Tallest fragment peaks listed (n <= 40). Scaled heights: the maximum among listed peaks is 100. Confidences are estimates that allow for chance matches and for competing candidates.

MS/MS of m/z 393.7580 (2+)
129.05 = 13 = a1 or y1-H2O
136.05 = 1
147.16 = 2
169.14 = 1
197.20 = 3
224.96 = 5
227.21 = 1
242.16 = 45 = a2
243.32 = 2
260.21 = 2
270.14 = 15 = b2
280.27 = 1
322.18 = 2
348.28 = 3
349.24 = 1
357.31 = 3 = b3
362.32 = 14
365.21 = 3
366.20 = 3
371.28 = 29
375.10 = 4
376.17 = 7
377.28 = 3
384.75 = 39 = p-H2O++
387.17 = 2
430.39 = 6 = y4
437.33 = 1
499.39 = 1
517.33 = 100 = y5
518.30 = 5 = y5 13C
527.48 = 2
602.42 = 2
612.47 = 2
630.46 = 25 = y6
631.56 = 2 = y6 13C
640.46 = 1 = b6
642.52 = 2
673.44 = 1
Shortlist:
1. (cam)-VLSGLIK: fairly high
Monoisotopic mass: 785.5011 Da
Precursor mass error: +0.5 ppm
Backbone bonds with an ion: 4 of 6
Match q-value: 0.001
Neutral mass: 785.501 Da
Order not fixed by the main ion series: G4-I6

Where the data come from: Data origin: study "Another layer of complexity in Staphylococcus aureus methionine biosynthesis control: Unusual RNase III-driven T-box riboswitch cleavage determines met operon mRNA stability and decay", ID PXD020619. Taxonomy: Staphylococcus aureus subsp. aureus str. Newman. Proteins were digested with trypsin. For these spectra the fragmentation method was CID. Fragment tolerance: 0.5 m/z.